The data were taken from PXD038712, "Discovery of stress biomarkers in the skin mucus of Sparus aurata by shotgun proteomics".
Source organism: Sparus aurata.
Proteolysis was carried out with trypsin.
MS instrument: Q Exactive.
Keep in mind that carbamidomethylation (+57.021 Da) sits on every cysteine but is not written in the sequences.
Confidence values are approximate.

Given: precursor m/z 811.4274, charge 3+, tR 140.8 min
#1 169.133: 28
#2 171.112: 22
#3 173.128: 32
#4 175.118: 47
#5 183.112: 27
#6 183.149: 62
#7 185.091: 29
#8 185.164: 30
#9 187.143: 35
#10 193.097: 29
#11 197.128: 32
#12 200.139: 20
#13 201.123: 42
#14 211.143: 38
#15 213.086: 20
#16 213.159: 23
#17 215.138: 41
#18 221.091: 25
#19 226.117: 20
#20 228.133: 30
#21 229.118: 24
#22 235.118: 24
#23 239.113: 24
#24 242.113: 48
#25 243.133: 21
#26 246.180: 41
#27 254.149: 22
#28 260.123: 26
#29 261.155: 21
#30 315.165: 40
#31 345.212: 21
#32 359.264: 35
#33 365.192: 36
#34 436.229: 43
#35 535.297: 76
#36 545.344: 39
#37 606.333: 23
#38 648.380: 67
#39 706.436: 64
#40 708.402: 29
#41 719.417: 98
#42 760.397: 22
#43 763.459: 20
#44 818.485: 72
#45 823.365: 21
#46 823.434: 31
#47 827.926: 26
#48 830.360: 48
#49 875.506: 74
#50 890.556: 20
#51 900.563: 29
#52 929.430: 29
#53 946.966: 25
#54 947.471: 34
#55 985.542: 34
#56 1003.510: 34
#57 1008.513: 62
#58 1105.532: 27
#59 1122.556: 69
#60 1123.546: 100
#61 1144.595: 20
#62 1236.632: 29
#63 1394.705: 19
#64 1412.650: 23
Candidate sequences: {"INHAVLAVGYGTLN(deam)GQDYWLVK": "highly likely"}
PTMs: deamidation on N14; Precursor mass error: +2.8 ppm; Intensity explained: 52%; Bonds covered: 16 of 21; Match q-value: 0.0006; Protein: Cystein proteinase inhibitor protein salarin (CTSS, A0A671VG63); Residues: 297-318; Species: Sparus aurata; Order not fixed by the main ion series: I1-N2, Y10-T12, G15-Q16, V21-K22
Annotated peaks:
#1 169.133: 28 ?
#2 171.112: 22 int. AV
#3 173.128: 32 ?
#4 175.118: 47 ?
#5 183.112: 27 ?
#6 183.149: 62 ?
#7 185.091: 29 ?
#8 185.164: 30 int. VL-CO
#9 187.143: 35 int. TL-CO
#10 193.097: 29 int. GY-CO
#11 197.128: 32 int. TL-H2O
#12 200.139: 20 a2
#13 201.123: 42 int. LN(deam)-CO
#14 211.143: 38 ?
#15 213.086: 20 ?
#16 213.159: 23 int. VL
#17 215.138: 41 int. TL
#18 221.091: 25 int. GY
#19 226.117: 20 ?
#20 228.133: 30 b2
#21 229.118: 24 int. LN(deam)
#22 235.118: 24 ?
#23 239.113: 24 ?
#24 242.113: 48 ?
#25 243.133: 21 ?
#26 246.180: 41 y2
#27 254.149: 22 ?
#28 260.123: 26 ?
#29 261.155: 21 ?
#30 315.165: 40 ?
#31 345.212: 21 ?
#32 359.264: 35 y3
#33 365.192: 36 b3
#34 436.229: 43 b4
#35 535.297: 76 b5
#36 545.344: 39 y4
#37 606.333: 23 ?
#38 648.380: 67 b6
#39 706.436: 64 ?
#40 708.402: 29 y5
#41 719.417: 98 b7
#42 760.397: 22 ?
#43 763.459: 20 ?
#44 818.485: 72 b8
#45 823.365: 21 ?
#46 823.434: 31 y6
#47 827.926: 26 ?
#48 830.360: 48 ?
#49 875.506: 74 b9
#50 890.556: 20 ?
#51 900.563: 29 ?
#52 929.430: 29 ?
#53 946.966: 25 ?
#54 947.471: 34 ?
#55 985.542: 34 ?
#56 1003.510: 34 ?
#57 1008.513: 62 y8
#58 1105.532: 27 y9-H2O
#59 1122.556: 69 ?
#60 1123.546: 100 y9
#61 1144.595: 20 ?
#62 1236.632: 29 y10
#63 1394.705: 19 ?
#64 1412.650: 23 ?